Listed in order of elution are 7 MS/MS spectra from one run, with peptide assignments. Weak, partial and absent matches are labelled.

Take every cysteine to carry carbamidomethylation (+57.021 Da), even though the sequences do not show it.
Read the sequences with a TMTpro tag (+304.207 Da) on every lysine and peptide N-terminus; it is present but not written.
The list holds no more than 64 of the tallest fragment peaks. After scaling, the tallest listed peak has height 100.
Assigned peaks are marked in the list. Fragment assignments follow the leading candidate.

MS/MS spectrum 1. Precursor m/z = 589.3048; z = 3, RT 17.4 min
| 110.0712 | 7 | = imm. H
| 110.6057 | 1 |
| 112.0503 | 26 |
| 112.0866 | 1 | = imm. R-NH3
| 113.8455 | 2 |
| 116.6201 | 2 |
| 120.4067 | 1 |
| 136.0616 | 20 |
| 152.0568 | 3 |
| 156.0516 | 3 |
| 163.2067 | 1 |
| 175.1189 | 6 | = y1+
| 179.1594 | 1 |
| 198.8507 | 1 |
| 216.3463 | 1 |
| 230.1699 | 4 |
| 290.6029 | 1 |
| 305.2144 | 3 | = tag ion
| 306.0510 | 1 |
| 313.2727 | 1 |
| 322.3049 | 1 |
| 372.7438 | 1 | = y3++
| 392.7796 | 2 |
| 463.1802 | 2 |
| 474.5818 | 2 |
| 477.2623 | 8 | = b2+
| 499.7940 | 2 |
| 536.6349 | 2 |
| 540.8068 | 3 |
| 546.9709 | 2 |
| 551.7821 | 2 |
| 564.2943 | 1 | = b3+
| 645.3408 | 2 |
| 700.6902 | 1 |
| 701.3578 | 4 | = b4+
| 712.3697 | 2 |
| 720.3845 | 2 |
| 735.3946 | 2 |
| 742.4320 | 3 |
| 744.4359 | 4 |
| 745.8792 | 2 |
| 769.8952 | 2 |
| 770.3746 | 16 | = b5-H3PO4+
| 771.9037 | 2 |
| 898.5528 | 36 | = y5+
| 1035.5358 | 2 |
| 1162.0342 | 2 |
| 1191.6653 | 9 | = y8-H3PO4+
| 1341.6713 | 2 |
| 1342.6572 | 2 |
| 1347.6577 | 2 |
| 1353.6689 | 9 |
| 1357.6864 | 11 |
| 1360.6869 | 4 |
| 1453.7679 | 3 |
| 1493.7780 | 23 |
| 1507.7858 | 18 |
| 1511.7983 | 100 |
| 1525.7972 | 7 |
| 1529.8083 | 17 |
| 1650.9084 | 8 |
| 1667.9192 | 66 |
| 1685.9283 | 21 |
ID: GDSHS[Phospho]PGHKR, 0.99
Monoisotopic mass: 1764.8918 Da; Matched intensity: 19%; Precursor neutral mass: 1764.893 Da

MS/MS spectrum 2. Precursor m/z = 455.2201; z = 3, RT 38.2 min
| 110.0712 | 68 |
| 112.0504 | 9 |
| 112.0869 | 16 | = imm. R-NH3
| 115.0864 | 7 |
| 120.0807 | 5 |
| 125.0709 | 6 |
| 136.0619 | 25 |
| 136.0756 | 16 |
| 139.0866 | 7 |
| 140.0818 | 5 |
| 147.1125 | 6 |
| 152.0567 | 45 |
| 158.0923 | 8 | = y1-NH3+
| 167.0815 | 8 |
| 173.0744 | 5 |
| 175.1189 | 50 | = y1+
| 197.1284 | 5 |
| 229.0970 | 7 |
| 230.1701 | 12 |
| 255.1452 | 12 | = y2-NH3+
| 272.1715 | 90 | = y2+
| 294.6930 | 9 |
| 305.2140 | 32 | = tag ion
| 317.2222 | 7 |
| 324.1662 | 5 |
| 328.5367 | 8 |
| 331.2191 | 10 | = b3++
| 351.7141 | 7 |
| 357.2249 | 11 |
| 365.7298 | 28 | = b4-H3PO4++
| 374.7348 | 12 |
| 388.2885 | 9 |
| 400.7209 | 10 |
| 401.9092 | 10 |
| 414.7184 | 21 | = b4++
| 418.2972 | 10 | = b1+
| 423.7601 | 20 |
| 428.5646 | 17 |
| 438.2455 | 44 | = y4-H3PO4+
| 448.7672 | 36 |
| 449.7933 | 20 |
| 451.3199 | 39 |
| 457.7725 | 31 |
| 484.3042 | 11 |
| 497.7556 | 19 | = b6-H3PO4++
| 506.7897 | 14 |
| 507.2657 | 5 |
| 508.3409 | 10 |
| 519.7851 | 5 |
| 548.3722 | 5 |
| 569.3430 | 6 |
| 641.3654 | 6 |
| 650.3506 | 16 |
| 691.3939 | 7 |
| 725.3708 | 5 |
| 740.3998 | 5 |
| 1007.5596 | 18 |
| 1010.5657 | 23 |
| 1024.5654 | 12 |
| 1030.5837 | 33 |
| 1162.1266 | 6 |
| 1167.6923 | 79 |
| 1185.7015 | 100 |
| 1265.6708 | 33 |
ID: LSRS[Phospho]PS[Phospho]PR, 0.98
Monoisotopic mass: 1362.6383 Da; Matched intensity: 28%; Precursor neutral mass: 1362.638 Da

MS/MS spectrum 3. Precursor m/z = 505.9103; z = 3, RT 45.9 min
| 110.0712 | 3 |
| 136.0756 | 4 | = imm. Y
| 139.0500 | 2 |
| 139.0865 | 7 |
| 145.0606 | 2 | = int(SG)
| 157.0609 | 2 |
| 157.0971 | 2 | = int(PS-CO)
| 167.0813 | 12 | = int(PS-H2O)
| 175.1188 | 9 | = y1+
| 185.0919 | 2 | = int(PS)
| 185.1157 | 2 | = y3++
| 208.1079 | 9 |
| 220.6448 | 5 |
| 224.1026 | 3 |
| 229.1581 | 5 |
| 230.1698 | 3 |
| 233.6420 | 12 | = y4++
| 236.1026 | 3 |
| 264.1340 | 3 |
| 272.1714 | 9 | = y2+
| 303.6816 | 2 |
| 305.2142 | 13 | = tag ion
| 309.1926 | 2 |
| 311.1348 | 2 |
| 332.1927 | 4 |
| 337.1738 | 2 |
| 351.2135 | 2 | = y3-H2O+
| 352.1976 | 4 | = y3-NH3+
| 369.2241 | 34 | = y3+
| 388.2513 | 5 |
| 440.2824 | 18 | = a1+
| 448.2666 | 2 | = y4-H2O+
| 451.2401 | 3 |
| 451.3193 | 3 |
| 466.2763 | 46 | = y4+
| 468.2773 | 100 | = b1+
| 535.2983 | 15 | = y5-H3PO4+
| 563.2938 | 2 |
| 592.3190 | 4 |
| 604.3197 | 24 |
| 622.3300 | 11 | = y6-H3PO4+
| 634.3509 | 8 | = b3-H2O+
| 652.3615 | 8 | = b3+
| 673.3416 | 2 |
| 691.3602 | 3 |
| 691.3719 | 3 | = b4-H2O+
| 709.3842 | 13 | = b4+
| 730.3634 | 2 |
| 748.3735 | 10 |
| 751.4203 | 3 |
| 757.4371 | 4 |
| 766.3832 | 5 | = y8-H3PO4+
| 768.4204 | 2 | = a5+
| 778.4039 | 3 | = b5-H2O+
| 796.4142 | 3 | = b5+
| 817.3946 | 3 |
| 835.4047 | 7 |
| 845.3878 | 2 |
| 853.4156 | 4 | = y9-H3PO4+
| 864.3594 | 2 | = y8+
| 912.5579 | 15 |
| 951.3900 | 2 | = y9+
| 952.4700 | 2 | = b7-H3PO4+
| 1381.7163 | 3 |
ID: YPSGSSS[Phospho]PPPR, 0.98
Monoisotopic mass: 1514.7091 Da; Matched intensity: 70%; Precursor neutral mass: 1514.709 Da

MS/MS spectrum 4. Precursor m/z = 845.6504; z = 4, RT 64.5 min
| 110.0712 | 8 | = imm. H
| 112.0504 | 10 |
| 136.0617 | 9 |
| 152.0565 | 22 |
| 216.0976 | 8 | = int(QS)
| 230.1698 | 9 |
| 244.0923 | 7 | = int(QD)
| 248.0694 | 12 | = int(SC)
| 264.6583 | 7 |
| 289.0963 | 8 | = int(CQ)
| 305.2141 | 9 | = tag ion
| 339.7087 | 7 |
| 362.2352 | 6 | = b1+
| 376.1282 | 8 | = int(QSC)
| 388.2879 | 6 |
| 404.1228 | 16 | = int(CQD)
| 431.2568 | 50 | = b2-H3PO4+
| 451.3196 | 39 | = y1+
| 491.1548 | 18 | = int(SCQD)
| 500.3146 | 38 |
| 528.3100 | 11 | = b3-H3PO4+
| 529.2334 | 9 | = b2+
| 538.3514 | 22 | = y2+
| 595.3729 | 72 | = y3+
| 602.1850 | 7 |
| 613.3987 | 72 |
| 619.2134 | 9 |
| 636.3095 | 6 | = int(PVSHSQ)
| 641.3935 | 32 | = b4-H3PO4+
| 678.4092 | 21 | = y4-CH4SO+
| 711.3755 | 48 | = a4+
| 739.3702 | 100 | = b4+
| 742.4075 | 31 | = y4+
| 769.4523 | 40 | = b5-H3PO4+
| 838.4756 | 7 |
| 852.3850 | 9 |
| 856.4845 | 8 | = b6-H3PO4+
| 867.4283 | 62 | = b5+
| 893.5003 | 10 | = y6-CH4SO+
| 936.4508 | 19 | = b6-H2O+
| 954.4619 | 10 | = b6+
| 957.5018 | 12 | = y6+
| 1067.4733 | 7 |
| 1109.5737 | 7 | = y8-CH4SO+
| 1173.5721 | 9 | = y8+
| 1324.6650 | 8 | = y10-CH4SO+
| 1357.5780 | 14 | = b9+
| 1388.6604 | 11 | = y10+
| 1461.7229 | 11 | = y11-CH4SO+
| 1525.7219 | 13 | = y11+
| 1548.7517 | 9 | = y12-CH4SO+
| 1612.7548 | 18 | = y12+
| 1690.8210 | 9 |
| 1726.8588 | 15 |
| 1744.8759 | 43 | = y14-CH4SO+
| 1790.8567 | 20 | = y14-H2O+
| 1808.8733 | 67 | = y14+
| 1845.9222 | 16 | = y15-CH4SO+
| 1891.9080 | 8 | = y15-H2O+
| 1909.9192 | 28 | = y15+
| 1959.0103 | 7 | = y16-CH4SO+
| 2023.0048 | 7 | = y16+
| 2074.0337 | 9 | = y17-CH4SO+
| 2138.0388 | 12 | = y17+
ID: GS[Phospho]PIQSCQDLTPVSHSQSESQM[Oxidation]GSK, 0.99
Monoisotopic mass: 3378.5718 Da; Matched intensity: 81%; Precursor neutral mass: 3378.572 Da

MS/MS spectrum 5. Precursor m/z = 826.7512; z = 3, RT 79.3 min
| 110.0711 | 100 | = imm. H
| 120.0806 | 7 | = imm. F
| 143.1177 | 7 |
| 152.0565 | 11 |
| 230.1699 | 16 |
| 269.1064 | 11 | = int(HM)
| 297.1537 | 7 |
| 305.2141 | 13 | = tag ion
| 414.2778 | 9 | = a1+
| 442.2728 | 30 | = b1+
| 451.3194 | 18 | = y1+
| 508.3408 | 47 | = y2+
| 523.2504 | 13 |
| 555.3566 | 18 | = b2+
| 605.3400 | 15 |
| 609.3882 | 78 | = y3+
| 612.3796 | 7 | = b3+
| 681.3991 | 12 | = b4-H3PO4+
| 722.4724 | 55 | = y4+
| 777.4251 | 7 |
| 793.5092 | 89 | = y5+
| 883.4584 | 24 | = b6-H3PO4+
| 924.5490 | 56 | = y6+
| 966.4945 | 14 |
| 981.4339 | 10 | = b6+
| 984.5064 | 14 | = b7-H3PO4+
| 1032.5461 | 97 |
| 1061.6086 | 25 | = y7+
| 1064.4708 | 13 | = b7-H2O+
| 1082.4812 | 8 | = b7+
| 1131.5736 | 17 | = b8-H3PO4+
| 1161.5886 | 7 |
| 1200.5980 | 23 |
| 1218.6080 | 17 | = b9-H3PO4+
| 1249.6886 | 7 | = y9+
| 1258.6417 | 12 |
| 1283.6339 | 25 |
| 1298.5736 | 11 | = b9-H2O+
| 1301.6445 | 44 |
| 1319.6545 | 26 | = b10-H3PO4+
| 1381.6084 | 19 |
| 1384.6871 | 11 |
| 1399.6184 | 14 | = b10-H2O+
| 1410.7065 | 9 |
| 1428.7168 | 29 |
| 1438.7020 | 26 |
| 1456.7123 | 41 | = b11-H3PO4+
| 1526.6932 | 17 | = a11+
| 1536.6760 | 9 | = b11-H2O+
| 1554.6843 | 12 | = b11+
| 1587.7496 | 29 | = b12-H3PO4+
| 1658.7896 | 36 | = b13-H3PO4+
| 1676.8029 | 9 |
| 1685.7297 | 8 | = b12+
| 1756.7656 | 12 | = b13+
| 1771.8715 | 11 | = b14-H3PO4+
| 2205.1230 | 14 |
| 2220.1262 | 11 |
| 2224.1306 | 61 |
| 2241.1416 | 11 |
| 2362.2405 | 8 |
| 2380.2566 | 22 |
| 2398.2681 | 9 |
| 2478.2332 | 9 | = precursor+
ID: HLGS[Phospho]SDTFSTHMALTGK, 0.75; HLGSS[Phospho]DTFSTHMALTGK, 0.25
Same sequence; the site is what is uncertain.
Precursor neutral mass: 2477.232 Da

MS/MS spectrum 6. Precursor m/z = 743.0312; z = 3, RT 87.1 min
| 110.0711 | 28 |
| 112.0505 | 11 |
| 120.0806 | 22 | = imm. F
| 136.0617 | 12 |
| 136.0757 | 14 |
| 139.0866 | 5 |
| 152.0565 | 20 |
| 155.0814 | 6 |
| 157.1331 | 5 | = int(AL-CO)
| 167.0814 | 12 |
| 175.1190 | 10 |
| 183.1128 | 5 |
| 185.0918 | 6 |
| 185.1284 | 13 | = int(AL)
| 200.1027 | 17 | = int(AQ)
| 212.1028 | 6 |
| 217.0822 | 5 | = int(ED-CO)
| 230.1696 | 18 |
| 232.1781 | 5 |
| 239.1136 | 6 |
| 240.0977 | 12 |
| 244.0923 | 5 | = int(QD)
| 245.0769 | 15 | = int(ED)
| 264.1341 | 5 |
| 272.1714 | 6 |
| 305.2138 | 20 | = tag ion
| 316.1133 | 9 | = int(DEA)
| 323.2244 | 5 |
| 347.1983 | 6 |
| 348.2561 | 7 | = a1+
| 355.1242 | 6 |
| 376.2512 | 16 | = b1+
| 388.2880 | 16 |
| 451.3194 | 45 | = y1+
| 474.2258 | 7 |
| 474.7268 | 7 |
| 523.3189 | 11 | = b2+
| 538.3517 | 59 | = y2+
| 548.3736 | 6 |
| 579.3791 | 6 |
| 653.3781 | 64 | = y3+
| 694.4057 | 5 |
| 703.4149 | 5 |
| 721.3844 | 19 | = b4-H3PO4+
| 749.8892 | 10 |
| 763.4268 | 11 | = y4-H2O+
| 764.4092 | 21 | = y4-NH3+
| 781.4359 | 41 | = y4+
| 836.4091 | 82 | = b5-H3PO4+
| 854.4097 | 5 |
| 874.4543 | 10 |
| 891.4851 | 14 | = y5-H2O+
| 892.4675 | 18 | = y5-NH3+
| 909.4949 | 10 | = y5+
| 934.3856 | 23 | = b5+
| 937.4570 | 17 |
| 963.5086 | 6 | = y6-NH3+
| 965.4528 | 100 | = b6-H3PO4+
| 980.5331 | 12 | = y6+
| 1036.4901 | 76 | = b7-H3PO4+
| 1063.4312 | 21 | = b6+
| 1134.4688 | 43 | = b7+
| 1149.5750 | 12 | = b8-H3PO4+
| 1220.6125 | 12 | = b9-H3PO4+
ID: AFS[Phospho]EDEALAQQDSK, 0.99
Monoisotopic mass: 2226.0703 Da; Matched intensity: 74%; Precursor neutral mass: 2226.072 Da

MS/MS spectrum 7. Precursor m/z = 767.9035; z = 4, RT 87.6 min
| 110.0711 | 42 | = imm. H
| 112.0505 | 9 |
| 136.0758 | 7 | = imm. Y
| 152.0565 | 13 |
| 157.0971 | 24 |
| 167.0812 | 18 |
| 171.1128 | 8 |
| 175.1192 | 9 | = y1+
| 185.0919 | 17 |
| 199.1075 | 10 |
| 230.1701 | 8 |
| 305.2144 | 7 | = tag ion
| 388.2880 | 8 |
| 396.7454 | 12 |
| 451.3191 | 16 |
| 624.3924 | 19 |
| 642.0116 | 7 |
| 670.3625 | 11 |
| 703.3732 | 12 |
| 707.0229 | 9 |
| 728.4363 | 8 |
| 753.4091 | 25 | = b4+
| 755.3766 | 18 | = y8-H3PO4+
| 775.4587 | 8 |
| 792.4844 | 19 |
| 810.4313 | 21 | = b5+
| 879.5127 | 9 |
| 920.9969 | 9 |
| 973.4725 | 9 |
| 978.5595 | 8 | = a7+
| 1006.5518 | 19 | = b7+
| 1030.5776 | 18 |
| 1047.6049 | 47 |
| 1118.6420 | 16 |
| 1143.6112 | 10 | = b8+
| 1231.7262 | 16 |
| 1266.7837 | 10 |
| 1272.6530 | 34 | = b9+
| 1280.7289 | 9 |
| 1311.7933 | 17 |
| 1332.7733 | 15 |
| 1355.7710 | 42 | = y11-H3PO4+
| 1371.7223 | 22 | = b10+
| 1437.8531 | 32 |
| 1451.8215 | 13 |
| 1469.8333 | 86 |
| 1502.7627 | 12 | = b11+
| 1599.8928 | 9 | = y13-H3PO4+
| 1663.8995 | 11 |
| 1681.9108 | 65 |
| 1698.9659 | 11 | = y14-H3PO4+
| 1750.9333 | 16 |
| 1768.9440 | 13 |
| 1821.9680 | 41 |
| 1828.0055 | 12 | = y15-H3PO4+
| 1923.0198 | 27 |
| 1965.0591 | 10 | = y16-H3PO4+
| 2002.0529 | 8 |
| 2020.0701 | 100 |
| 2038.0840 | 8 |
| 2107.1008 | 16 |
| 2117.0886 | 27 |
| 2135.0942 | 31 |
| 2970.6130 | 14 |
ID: GLYDGPVHEVMLPAKPGS[Phospho]GTQAR, 0.55; GLYDGPVHEVMLPAKPGSGT[Phospho]QAR, 0.35
Same sequence; the site is what is uncertain.
Precursor neutral mass: 3067.585 Da

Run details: Source species: Rattus norvegicus. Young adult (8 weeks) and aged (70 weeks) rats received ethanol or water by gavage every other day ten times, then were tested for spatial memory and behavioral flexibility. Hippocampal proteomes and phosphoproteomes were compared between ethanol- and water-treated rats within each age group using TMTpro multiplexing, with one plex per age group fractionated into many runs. Sample details: material: hippocampus; time: young adult (8 weeks old at start); extract: phosphopeptide enrichment; tmt mix: ethanol gavage and water gavage rats; fraction: 10. The digesting enzyme was trypsin. The mass spectrometer was Q Exactive HF.